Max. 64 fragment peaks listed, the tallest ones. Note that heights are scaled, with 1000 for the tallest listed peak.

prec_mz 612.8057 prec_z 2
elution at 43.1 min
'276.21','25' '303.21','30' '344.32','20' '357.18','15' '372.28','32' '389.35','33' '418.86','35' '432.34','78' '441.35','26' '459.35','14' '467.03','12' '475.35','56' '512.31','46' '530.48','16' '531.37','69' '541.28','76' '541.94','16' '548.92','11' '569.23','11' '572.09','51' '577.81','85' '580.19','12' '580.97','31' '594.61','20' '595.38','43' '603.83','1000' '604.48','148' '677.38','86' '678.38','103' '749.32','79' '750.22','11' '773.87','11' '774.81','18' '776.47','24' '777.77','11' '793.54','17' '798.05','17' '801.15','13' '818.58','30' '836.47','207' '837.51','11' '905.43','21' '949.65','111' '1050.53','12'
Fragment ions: 303.21: y2+ +QR | 432.34: y3+ +E | 531.37: y4+ +V | 678.38: y5+ +M[Oxidation] | 749.32: y6+ +A | 836.47: y7+ +S | 418.86: y7++ | 949.65: y8+ +I | 475.35: y8++ | 276.21: b2+ +QF | 389.35: b3+ +I | 1050.53: b9+ | 818.58: y7-H2O+ | 372.28: b3-NH3+ | 677.38: b6-NH3+ | 776.47: b7-NH3+ | 905.43: b8-NH3+ | 603.83: prec-H2O++ | 750.22: y6+ 13C | 837.51: y7+ 13C
Candidate sequences:
* QFISAM[Oxidation]VEQR - 0.99
Modifications: oxidation on M6
Formula: C52H85N15O17S
Neutral mass: 1223.597 Da
Order not shown by the fragments: Q1-F2

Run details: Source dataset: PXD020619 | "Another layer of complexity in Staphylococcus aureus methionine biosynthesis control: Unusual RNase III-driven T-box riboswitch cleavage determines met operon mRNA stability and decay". The analysed material came from Staphylococcus aureus subsp. aureus str. Newman. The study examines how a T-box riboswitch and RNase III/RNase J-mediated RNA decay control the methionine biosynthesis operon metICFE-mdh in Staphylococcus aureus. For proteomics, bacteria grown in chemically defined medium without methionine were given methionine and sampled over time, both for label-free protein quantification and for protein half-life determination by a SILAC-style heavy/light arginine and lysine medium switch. Sample details: strain: Newman; material: cells; medium: chemically defined medium without methionine; treatment: methionine addition after methionine deprivation; dose: 10 mM methionine; time: 60 min after methionine addition; method: Orbitrap Elite, label-free. Cleavage enzyme: trypsin. Fragmented by CID. Fragment m/z values are accurate only to about 0.5.